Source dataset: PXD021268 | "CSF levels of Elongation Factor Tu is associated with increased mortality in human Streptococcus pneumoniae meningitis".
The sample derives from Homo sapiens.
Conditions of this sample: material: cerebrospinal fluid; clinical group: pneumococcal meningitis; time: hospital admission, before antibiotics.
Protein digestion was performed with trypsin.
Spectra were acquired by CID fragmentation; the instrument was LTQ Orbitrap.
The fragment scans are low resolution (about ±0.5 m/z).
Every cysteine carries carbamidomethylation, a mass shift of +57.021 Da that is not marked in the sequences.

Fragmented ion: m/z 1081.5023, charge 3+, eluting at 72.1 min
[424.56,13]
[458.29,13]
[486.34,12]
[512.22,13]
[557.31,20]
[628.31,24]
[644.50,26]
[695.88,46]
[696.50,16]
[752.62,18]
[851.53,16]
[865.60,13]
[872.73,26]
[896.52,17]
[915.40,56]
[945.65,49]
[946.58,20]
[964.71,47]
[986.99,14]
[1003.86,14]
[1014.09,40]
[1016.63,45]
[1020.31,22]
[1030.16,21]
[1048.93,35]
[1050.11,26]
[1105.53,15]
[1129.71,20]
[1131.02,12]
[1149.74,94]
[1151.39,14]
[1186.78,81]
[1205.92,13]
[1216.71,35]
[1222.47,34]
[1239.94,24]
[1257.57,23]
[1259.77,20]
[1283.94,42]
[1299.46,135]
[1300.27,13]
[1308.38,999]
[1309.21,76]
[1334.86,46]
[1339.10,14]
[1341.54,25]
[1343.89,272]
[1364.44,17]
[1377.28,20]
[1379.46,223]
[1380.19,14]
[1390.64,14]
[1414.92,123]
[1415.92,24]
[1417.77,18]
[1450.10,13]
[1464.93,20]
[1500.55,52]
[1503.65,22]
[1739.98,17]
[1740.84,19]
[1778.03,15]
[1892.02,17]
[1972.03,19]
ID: ADEVAAAPEQIAADIPEVVVSLAWDESLAPK, carrying a calcium ion in place of two protons (+37.947 Da) at an undetermined site (40%)
Fragment assignments: b5 (486.34) | b7 (628.31) | y6 (644.50) | b14(2+) (695.88) | y8 (945.65) | y8 isotope (946.58) | b19(2+) (964.71) | b20(2+) (1014.09) | y9 (1016.63) | y19(2+) (1020.31) | y10 (1129.71) | b23(2+) (1149.74) | b12-18 (1186.78) | y11 (1216.71) | b13-18 (1257.57) | y23(2+) (1259.77) | y24-18(2+) (1299.46) | y24(2+) (1308.38) | y25-18(2+) (1334.86) | y25(2+) (1343.89) | y26(2+) (1379.46) | b14 (1390.64) | y13 or y27(2+) (1414.92) | b29(2+) (1500.55) | b15 (1503.65)